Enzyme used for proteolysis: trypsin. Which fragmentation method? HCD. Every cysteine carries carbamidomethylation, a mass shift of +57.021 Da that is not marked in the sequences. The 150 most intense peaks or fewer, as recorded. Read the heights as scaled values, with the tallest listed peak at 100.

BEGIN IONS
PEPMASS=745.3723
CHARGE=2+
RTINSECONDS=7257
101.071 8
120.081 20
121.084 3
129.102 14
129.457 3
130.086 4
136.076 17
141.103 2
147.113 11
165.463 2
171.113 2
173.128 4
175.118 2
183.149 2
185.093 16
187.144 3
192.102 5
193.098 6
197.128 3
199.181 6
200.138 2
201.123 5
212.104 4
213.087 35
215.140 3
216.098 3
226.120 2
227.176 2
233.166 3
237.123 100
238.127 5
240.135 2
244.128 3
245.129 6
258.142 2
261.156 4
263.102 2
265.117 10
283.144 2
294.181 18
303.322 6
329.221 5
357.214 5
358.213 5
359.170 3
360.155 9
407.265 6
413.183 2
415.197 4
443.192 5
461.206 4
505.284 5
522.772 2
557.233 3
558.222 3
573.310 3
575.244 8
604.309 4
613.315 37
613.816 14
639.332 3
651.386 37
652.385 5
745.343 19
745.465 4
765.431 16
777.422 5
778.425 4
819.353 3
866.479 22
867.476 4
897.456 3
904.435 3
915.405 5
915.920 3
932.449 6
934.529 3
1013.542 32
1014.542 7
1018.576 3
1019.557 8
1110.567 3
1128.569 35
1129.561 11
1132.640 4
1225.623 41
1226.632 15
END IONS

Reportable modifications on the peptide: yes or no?
No, nothing to report.

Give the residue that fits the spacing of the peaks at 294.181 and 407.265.
gap=113.084; residue=leucine or isoleucine (L/I); residue mass=113.084

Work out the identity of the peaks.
{"147.11": "y1", "294.18": "y2", "407.27": "y3", "651.39": "y5", "765.43": "y6", "866.48": "y7", "1013.54": "y8", "1128.57": "y9", "1225.62": "y10", "613.32": "y10 2+", "265.12": "b2", "129.10": "y1-H2O", "130.09": "y1-NH3", "1110.57": "y9-H2O", "604.31": "y10-H2O 2+", "237.12": "a2", "185.09": "internal PD-CO", "212.10": "internal NP", "213.09": "internal PD", "216.10": "internal TN", "245.13": "internal PF", "263.10": "internal DF", "358.21": "internal PFL", "359.17": "internal NPF", "360.16": "internal PDF", "461.21": "internal PDFT", "505.28": "internal PFLF", "575.24": "internal PDFTN", "120.08": "imm. F", "136.08": "imm. Y", "121.08": "imm. F M+1", "238.13": "a2 M+1", "613.82": "y10 2+ M+1", "652.39": "y5 M+1", "867.48": "y7 M+1", "1014.54": "y8 M+1", "1226.63": "y10 M+1"}

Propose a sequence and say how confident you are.
TYPDFTNPFLFK [99%]

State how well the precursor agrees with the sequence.
Calculated m/z 745.3717 implies an error of +0.8 ppm.

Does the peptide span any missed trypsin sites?
It has none.

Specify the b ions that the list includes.
b2.

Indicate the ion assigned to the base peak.
The ion at m/z 237.123 is a2, corresponding to the first 2 residues (TY), charge 1+, minus CO.